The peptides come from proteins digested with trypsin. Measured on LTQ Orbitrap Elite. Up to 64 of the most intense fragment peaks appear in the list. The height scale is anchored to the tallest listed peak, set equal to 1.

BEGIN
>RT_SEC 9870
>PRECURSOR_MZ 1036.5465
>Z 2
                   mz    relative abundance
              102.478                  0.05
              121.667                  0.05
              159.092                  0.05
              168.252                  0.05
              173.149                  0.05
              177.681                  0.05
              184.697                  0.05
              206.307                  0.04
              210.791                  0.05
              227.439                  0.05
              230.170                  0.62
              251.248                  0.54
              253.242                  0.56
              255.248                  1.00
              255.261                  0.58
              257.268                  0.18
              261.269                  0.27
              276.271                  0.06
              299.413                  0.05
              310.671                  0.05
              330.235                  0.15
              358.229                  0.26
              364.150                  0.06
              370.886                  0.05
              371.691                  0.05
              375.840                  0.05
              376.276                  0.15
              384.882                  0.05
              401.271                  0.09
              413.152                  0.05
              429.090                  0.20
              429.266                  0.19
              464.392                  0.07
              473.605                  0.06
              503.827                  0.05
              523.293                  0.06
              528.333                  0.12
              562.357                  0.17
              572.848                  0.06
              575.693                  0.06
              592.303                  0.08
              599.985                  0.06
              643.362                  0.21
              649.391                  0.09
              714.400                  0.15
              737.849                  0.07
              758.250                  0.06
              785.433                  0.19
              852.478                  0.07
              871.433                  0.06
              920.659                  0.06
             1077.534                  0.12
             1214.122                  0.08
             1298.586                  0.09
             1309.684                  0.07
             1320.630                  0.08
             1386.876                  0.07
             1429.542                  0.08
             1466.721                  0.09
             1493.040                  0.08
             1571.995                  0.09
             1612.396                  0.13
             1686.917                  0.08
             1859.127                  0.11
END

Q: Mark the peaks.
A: [(376.28, "y1"), (562.36, "y2"), (649.39, "y3"), (358.23, "b1"), (429.27, "b2"), (528.33, "b3"), (643.36, "b4"), (714.40, "b5"), (785.43, "b6"), (1077.53, "b8"), (330.24, "a1"), (401.27, "a2"), (364.15, "internal AYE"), (159.09, "immonium W"), (230.17, "intact tag")]

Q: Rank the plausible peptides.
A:
#1 (tmt)-QAVDAAYEAFQSWK(tmt) - 0.99

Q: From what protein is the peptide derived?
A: Succinate-semialdehyde dehydrogenase, mitochondrial (A0A3Q2E5H8), residues 78 to 91.